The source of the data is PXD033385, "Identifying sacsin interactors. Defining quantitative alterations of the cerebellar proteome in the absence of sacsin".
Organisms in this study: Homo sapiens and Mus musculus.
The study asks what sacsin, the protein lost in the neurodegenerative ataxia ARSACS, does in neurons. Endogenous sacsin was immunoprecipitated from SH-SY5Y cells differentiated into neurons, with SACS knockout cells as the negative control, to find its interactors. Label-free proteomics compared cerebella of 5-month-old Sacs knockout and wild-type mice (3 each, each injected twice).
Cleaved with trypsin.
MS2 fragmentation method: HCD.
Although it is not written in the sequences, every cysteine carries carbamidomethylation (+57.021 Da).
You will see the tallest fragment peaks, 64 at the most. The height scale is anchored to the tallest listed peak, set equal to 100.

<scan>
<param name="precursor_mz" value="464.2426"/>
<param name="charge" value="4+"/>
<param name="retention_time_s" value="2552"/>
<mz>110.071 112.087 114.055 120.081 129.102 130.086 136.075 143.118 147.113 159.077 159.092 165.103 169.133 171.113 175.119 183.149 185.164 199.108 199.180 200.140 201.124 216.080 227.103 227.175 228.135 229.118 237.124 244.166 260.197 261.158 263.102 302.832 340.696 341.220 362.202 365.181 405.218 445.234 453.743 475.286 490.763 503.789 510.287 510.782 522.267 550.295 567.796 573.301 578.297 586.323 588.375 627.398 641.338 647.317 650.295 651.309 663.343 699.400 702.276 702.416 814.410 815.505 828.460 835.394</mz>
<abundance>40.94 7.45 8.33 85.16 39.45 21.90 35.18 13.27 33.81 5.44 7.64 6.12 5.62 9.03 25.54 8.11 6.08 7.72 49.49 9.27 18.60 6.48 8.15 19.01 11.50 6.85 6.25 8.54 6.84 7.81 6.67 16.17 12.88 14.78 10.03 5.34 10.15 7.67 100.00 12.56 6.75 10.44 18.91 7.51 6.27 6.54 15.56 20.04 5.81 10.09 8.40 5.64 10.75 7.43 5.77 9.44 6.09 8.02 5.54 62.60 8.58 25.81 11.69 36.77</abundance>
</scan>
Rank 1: STRVEFDLPEYSVRR (very strong, 99%)
Elemental formula: C81H128N24O26 | Monoisotopic mass: 1852.9432 Da | Precursor mass error: -1.0 ppm | Backbone bonds with an ion: 7 of 14 | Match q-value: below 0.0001 | Order taken from the database: S1-E5, Y11-R14
Peak identities:
  112.087 immonium R-NH3
  120.081 immonium F
  136.075 immonium Y
  175.119 y1
  302.832 y7(3+)
  340.696 y5(2+)
  405.218 y6(2+)
  445.234 y7-NH3(2+)
  453.743 y7(2+)
  510.287 y8(2+)
  567.796 y9(2+)
  573.301 b5
  641.338 y10(2+)
  835.394 b7